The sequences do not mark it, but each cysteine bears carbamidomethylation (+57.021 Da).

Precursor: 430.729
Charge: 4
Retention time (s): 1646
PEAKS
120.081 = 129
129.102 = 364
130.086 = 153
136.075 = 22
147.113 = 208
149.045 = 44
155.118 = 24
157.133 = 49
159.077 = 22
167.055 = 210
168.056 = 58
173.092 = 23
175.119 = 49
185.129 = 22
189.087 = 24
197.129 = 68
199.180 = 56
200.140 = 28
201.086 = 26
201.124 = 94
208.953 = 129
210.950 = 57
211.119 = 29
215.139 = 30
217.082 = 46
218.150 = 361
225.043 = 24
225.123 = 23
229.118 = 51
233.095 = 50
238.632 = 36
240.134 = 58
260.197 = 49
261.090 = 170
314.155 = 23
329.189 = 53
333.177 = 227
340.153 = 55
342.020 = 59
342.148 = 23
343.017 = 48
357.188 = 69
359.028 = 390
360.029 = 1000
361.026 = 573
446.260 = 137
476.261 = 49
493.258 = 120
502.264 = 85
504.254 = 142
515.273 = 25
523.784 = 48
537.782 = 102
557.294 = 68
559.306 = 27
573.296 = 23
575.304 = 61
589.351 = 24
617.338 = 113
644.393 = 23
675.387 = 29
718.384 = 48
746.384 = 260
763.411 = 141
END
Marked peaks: y1 147.113 | y2 218.150 | y3 333.177 | y4 446.260 | y5 575.304 | b3 357.188 | b4 504.254 | b5 617.338 | b6 746.384 | b8²⁺ 502.264 | b9²⁺ 537.782 | b10²⁺ 573.296 | y1-H2O 129.102 | y1-NH3 130.086 | y2-H2O 200.140 | y2-NH3 201.124 | y5-H2O 557.294 | b2-NH3 211.119 | b8-H2O²⁺ 493.258 | a3 329.189 | a4 476.261 | a6 718.384 | imm F 120.081
Plausible peptides:
* AREFLEKEAAELDAK, probability 99%
Molecular formula: C75H122N20O26
Calculated monoisotopic mass: 1718.8839 Da
Matched intensity: 43%
Bonds covered: 11 of 14
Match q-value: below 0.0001
Taxon: Caulobacter vibrioides
Precursor neutral mass: 1718.887 Da
Residues whose order the peaks leave open: A1-E3, K7-E8

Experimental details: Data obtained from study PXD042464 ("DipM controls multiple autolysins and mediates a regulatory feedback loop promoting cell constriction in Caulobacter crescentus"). The sample under study is from Caulobacter vibrioides. The study maps protein interaction partners of the cell-division regulator DipM and its autolysin targets in Caulobacter crescentus by crosslinking co-immunoprecipitation and mass spectrometry. These runs belong to the SdpA-FLAG bait experiment, in which the FLAG-tagged lytic transglycosylase SdpA is compared with an untagged SdpA control strain. Digestion protease: trypsin. The fragmentation method was HCD, and the measurements were made on Q Exactive Plus.